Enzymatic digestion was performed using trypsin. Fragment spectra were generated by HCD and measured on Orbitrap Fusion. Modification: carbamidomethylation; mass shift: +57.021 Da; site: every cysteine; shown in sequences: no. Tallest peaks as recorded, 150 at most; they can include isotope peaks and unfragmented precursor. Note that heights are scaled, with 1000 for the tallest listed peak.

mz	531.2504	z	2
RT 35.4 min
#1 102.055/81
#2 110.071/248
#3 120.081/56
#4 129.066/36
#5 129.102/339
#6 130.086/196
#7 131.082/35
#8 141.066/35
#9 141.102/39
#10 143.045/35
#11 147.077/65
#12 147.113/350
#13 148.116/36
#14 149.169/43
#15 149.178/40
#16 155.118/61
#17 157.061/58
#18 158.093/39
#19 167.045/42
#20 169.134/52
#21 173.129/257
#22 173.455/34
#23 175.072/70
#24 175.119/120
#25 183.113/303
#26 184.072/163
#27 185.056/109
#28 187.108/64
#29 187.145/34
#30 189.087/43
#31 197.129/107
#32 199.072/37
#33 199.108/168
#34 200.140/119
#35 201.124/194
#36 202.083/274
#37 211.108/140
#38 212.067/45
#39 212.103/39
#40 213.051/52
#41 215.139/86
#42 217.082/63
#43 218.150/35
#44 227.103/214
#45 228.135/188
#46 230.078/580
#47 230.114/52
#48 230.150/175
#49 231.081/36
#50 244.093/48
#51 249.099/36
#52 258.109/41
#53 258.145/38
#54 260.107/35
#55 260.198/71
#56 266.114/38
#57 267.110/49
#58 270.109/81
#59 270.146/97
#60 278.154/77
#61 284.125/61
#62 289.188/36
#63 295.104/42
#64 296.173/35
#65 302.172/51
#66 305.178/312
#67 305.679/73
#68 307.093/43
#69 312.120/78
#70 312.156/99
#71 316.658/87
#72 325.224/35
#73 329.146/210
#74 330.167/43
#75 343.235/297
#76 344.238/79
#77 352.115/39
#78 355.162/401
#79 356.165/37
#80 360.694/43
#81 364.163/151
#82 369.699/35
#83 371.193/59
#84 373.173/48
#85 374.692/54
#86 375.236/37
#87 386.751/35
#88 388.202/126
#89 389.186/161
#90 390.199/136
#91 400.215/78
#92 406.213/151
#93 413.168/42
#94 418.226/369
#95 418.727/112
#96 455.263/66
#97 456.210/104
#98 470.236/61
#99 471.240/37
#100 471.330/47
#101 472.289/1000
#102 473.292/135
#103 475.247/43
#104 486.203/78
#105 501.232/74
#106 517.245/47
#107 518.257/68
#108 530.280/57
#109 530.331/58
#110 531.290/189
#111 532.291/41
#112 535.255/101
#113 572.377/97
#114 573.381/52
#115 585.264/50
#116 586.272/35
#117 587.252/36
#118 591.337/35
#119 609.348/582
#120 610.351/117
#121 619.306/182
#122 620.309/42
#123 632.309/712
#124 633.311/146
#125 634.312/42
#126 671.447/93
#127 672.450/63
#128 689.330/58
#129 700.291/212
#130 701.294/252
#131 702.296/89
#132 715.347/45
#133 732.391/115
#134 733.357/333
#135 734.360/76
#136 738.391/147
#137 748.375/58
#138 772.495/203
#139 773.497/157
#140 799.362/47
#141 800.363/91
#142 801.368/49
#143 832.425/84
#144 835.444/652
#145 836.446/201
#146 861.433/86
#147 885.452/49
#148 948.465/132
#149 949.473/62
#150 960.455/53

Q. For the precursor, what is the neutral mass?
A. 1060.486 Da, calculated as (m/z − 1.00728) × 2.

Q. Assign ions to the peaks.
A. 147.113 [y1]; 278.154 [y2]; 406.213 [y3]; 535.255 [y4]; 632.309 [y5]; 316.658 [y5(2+)]; 733.357 [y6]; 832.425 [y7]; 230.078 [b2]; 329.146 [b3]; 129.102 [y1-H2O]; 130.086 [y1-NH3]; 388.202 [y3-H2O]; 389.186 [y3-NH3]; 517.245 [y4-H2O]; 715.347 [y6-H2O]; 212.067 [b2-H2O]; 213.051 [b2-NH3]; 312.120 [b3-NH3]; 413.168 [b4-NH3]; 202.083 [a2]; 355.162 [internal PEQ]; 456.210 [internal TPEQ]; 486.203 [internal PEQM]; 102.055 [imm. E]; 148.116 [y1 M+1]; 231.081 [b2 M+1]; 356.165 [internal PEQ M+1]; 633.311 [y5 M+1]; 634.312 [y5 M+2]; 734.360 [y6 M+1]

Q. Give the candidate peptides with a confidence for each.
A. NDVTPEQMK 99%
Looks chimeric with: LSELTQNEK (2+), giving 201.124 [b2]; 330.167 [b3]; 390.199 [y3]; 518.257 [y4]; 619.306 [y5]; 732.391 [y6]; 861.433 [y7]; 948.465 [y8]